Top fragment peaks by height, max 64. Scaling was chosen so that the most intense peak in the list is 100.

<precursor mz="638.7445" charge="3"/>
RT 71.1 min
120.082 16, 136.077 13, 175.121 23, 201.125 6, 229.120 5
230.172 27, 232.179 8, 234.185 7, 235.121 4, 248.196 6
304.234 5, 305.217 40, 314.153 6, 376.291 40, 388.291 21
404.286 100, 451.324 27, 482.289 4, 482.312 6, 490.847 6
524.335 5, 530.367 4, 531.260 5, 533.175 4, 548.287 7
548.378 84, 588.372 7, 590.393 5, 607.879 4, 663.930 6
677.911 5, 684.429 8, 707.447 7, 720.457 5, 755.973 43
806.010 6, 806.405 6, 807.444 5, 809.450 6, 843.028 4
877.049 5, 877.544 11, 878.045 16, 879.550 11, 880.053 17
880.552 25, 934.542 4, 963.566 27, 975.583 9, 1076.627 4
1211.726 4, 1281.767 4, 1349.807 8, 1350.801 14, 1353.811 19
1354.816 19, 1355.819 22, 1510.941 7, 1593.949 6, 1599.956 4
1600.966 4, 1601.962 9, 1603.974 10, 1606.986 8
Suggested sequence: [TMTpro]-VPSFAQK[TMTpro]PK[TMTpro]
Estimated confidence: 0.99
Chemical formula: C71[13C]21H151N15[15N]6O21
Error: +10.3 ppm
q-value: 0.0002
Order taken from the database: A5-Q6
Labelled peaks: y1 451.324, y2 548.378, y3++ 490.847, y5++ 590.393, y6++ 663.930, y7++ 707.447, y8 1510.941, y8++ 755.973, b1 404.286, b3 588.372, b6 934.542, y2-H2O 530.367, a1 376.291, int. PSFAQ 531.260, int. PSFAQK[TMTpro] 963.566, Imm-F 120.082, intact tag 305.217

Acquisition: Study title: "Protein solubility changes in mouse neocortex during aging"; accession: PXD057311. Taxon: Mus musculus. Conditions of this sample: run type: fraction series; material: neocortex; fraction: basic pH fraction 42. The proteins were cleaved with trypsin. Spectra were recorded on Orbitrap Exploris 480 using HCD fragmentation.